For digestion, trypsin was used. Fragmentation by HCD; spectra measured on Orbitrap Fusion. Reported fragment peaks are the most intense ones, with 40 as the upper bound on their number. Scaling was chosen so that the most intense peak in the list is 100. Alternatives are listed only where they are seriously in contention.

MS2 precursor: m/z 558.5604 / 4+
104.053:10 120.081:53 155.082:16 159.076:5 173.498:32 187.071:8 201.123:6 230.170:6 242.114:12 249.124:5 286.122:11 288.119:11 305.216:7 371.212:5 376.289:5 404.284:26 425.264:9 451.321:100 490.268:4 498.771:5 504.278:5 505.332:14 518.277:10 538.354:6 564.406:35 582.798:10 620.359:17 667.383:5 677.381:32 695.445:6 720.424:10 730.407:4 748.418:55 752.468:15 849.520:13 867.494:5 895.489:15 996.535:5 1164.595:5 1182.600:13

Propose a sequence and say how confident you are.
[TMTpro]-VTN[Deamidated]GAFTGEISPGMIK[TMTpro]
ID confidence: 0.99

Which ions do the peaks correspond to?
104.053 -> immonium M, 120.081 -> immonium F, 155.082 -> internal-PG, 159.076 -> internal-TG, 187.071 -> internal-GE, 201.123 -> internal-IS, 242.114 -> internal-SPG, 249.124 -> internal-FT, 286.122 -> internal-PGM, 288.119 -> internal-TGE, 305.216 -> whole tag, 376.289 -> a1, 404.284 -> b1, 425.264 -> y5++, 451.321 -> y1, 505.332 -> b2, 564.406 -> y2, 620.359 -> b3, 677.381 -> b4, 695.445 -> y3, 720.424 -> a5, 730.407 -> b5-H2O, 748.418 -> b5, 752.468 -> y4, 849.520 -> y5, 867.494 -> a6, 895.489 -> b6, 996.535 -> b7, 1164.595 -> b9-H2O, 1182.600 -> b9

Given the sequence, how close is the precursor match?
Theory gives m/z 558.5614; the error is then -1.8 ppm.

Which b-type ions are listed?
b1, b2, b3, b4, b5, b6, b7 and b9.

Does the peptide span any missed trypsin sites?
Missed cleavages: none.